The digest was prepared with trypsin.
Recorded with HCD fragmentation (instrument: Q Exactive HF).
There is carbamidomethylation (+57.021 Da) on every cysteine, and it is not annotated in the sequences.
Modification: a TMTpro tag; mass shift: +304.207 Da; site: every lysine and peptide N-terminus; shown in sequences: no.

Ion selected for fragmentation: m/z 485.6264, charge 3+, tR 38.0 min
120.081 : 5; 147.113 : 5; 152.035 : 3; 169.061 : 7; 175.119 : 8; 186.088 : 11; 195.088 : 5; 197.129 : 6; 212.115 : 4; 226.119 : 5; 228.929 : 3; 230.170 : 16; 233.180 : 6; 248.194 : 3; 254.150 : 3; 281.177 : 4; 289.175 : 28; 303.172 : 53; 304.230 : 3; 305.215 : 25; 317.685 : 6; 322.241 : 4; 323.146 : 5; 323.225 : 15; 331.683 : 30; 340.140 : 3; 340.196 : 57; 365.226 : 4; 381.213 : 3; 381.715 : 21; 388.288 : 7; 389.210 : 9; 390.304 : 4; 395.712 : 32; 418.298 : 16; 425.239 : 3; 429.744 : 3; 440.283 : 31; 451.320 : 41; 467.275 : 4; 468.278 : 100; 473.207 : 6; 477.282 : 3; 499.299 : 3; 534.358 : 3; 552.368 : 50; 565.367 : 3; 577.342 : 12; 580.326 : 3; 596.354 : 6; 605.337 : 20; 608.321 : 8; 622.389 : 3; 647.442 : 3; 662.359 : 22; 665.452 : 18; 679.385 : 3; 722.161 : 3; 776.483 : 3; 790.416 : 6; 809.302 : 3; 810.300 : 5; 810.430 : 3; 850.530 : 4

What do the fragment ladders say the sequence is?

Neutral mass 1453.857 Da (precursor m/z 485.6264, 3+).

y ions read from the C-terminal end; the starting point is water plus a proton (19.018):
y1 451.320: +432.302 = K(+304.21)
y2 552.368: +101.048 = T
y3 665.452: +113.084 = L/I
y5 850.530: +185.078 = possibly A + N, or G + Q (order not shown)
End of the y ladder to MH+: 604.33 = possibly H + Y, or N + W, after taking off the terminal +304.21 (order not shown)

b ions: N-terminus first, starting mass one proton (1.007):
b1 468.278: +467.271 = Y with the terminal +304.21
b2 605.337: +137.059 = H
b3 662.359: +57.022 = G
b4 790.416: +128.057 = Q
MH+ minus water minus the last b ion: 646.44 = a gap that this step does not resolve

Assigned peptide YHGQLTK, theoretical mass 1453.854 Da. The ladders do not distinguish L from I.

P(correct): 99%
Peak assignments: GQ internal at 186.088 | HG internal at 195.088 | b(2)++ at 303.172 | tag ion at 305.215 | HGQ internal at 323.146 | b(3)++ at 331.683 | b(4)++ at 395.712 | a(1) at 440.283 | y(1) at 451.320 | b(1) at 468.278 | y(2)-H2O at 534.358 | y(2) at 552.368 | a(2) at 577.342 | b(2) at 605.337 | y(3)-H2O at 647.442 | b(3) at 662.359 | y(3) at 665.452 | y(4)-NH3 at 776.483 | b(4) at 790.416 | y(5) at 850.530